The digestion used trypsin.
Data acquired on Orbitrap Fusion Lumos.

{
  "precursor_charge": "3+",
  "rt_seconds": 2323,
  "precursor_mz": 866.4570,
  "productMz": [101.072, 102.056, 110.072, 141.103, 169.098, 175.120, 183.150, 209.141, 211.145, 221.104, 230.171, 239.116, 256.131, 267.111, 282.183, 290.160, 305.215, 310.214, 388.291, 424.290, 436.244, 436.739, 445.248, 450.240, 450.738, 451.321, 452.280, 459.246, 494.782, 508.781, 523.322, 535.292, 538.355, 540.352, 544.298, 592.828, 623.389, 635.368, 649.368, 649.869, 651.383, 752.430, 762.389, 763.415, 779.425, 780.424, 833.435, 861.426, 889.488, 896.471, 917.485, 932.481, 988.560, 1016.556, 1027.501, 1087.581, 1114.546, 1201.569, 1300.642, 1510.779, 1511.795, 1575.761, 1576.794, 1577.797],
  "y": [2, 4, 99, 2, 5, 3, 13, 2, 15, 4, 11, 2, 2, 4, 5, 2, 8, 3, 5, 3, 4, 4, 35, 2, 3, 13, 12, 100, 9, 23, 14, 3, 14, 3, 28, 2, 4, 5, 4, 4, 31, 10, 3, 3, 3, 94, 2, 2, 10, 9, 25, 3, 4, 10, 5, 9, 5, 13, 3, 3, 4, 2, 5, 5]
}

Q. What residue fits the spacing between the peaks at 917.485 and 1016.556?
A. The distance between the peaks is 99.071, which fits the residue mass of valine (V), 99.068.

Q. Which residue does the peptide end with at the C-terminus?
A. Lysine, symbol K.

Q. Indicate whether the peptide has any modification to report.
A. Yes, the peptide is modified: a TMTpro tag on the N-terminus and a TMTpro tag on K18.

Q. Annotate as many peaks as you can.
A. 451.32 [y1 +K[TMTpro]], 538.36 [y2 +S], 896.47 [y5 +DEN], 1027.50 [y6 +M], 1114.55 [y7 +S], 1201.57 [y8 +S], 1300.64 [y9 +V], 1510.78 [y11 +PL], 452.28 [b1 +[TMTpro]-F], 523.32 [b2 +A], 651.38 [b3 +Q], 780.42 [b4 +E], 917.49 [b5 +H], 459.25 [b5²⁺], 1016.56 [b6 +V], 508.78 [b6²⁺], 1087.58 [b7 +A], 544.30 [b7²⁺], 592.83 [b8²⁺ +P], 649.37 [b9²⁺ +L], 635.37 [y3-NH3], 450.24 [b5-H2O²⁺], 450.74 [b5-NH3²⁺], 535.29 [b7-H2O²⁺], 424.29 [a1], 623.39 [a3], 752.43 [a4], 889.49 [a5], 988.56 [a6], 141.10 [int. AP-CO], 169.10 [int. AP], 183.15 [int. PL-CO], 211.15 [int. PL], 239.12 [int. EH-CO], 267.11 [int. EH], 282.18 [int. APL], 310.21 [int. PLV], 101.07 [Q immonium], 102.06 [E immonium], 110.07 [H immonium], 305.22 [whole tag], 649.87 [b9²⁺ 13C], 1511.80 [y11 13C]

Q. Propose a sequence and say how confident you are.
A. [TMTpro]-FAQEHVAPLVSSMDENSK[TMTpro]
ID confidence: near certain, 99%

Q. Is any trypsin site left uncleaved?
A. There are none.